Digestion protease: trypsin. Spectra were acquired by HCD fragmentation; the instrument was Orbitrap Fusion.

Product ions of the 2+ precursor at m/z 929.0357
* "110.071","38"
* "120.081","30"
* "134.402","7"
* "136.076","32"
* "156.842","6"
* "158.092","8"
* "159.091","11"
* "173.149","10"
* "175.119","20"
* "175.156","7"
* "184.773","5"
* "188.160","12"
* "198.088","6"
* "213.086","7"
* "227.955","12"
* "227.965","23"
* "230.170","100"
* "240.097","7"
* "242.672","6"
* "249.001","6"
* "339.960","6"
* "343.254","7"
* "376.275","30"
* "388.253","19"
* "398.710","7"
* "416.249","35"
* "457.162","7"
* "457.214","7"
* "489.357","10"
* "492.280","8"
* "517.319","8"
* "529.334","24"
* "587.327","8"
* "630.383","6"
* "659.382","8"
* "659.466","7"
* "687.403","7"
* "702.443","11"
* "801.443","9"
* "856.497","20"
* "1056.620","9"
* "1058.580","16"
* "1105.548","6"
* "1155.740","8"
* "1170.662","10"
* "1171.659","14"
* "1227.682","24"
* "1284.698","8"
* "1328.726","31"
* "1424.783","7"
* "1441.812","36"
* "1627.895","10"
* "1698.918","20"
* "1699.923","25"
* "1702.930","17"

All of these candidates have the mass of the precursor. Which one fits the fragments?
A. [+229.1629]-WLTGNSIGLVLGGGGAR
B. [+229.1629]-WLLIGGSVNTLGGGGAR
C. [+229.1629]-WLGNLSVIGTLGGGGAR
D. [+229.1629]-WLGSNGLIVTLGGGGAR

It is A, [+229.1629]-WLTGNSIGLVLGGGGAR. b and y ions with a match: 15 for A, 6 for B, 6 for C and 6 for D.

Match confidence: fairly confident, 90%
Ion assignments:
230.17: whole tag
1441.81: y16
416.25: b1
1328.73: y15
1227.68: y14
529.33: b2
175.12: y1
856.50: y10
388.25: a1
1058.58: b8
1171.66: b9
159.09: imm W
1170.66: y13
1056.62: y12
801.44: b5
587.33: y7
158.09: y1-NH3
457.21: y6-NH3
687.40: b4
1424.78: y16-NH3
630.38: b3